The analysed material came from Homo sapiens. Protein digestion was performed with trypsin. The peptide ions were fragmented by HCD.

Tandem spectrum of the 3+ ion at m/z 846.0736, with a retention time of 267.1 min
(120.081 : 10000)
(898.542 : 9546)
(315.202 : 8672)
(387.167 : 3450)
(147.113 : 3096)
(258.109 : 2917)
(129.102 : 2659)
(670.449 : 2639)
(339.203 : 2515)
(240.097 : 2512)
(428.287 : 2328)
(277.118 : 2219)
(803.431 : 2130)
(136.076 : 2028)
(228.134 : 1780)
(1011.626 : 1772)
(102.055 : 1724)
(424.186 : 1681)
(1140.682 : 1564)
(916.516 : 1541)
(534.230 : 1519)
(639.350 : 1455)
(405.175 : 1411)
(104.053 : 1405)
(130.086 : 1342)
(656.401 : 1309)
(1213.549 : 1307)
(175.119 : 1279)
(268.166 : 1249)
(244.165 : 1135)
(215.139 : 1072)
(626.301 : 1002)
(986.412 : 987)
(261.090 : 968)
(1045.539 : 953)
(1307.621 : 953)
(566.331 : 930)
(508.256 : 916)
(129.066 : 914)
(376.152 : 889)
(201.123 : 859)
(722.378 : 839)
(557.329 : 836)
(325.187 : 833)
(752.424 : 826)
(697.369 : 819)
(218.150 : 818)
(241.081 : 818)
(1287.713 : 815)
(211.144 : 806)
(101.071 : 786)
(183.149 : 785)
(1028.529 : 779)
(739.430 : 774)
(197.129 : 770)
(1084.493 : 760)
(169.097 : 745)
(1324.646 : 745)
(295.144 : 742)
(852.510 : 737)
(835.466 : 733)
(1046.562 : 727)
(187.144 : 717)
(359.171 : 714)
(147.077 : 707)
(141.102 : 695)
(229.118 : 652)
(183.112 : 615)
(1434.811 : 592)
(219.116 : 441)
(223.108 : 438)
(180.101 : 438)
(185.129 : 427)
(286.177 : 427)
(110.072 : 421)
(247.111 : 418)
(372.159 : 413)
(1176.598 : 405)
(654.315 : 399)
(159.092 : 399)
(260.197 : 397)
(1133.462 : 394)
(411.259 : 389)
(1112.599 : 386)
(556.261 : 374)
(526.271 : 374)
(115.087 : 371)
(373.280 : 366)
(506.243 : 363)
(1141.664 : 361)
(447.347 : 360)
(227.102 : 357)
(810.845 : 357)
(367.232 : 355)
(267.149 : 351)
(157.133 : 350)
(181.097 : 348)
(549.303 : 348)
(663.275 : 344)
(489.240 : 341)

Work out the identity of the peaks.
147.113  y1+ +K
218.150  y2+ +A
315.202  y3+ +P
428.287  y4+ +I
557.329  y5+ +E
656.401  y6+ +V
803.431  y7+ +M[Oxidation]
916.516  y8+ +I
1176.598  y10+ +ME
228.134  b2+ +IN
325.187  b3+ +P
566.331  b5+ +LQ
697.369  b6+ +M
1084.493  b9+ +EEE
1213.549  b10+ +E
129.102  y1-H2O+
130.086  y1-NH3+
201.123  y2-NH3+
411.259  y4-NH3+
739.430  y7-CH4SO+
1028.529  y9-NH3+
1112.599  y10-CH4SO+
549.303  b5-NH3+
339.203  PLQ internal
376.152  M[Oxidation]VE internal
489.240  EIM[Oxidation]V internal
101.071  imm. Q
102.055  imm. E
104.053  imm. M
120.081  imm. F

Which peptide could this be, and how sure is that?
INPLQMEEEEFMEIM[Oxidation]VEIPAK, probability 0.99

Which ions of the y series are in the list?
y1, y2, y3, y4, y5, y6, y7, y8 and y10.

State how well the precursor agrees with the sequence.
The error is +1.7 ppm, given a calculated m/z of 846.0722.

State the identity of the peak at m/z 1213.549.
The ion b10+ gives the peak at m/z 1213.549; it corresponds to the first 10 residues (INPLQMEEEE), charge 1+.